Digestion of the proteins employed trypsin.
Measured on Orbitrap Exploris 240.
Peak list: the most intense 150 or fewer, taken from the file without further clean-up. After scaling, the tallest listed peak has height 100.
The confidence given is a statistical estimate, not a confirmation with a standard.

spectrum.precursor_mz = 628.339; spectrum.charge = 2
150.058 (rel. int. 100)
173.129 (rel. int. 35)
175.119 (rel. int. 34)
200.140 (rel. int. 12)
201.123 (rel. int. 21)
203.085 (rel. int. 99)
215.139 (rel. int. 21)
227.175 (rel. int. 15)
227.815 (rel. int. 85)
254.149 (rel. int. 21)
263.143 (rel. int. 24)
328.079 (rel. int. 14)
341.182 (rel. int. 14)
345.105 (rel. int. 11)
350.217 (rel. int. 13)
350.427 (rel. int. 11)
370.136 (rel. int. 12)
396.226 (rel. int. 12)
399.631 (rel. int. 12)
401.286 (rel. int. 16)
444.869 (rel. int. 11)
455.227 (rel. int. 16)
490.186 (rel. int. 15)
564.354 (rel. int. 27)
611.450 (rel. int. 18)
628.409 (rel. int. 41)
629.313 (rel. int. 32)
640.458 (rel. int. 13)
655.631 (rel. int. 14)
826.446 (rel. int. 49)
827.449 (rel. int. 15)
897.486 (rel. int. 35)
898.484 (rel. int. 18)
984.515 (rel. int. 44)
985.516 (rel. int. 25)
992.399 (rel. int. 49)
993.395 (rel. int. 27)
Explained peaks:
y1 +R: 175.119
y3 +II: 401.286
y4 +Y: 564.354
y6 +FD: 826.446
y7 +A: 897.486
y8 +S: 984.515
b3-H2O: 254.149
b4-H2O: 341.182
y6 isotope: 827.449
y7 isotope: 898.484
y8 isotope: 985.516
Candidate: ASLSAFDYIIR [firm]
Formula: C58H90N14O17
Calculated monoisotopic mass: 1254.6608 Da
Cleavages seen: 6 of 10
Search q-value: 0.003
Precursor neutral mass: 1254.663 Da